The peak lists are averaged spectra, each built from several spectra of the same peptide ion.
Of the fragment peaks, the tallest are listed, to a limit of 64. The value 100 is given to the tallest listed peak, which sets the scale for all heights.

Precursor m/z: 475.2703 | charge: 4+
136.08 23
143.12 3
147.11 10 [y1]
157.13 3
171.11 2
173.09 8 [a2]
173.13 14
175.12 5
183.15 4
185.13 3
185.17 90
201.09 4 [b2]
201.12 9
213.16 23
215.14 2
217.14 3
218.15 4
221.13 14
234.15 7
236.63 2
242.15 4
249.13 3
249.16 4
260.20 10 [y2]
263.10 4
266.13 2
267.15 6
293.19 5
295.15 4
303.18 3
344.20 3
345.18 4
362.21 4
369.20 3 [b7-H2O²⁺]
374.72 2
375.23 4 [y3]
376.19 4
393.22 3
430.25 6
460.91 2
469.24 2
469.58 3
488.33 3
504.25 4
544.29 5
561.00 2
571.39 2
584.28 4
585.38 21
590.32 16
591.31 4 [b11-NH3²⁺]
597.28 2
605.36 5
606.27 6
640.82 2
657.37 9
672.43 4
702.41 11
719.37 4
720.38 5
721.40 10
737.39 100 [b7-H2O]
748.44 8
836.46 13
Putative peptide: AEQQAKVDAEKLLVDLK
Est. probability: 90%
Calculated monoisotopic mass: 1897.0520 Da | Bonds covered: 4 of 16 | Source protein: Periplasmic chaperone PpiD (ppiD, P0ADY1) | Residues: 495-511 | Taxon: Escherichia coli | Residues the ladder does not order: A1-E2, Q3-V14

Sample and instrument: The biological material was derived from Escherichia coli. Fragmentation was done with HCD.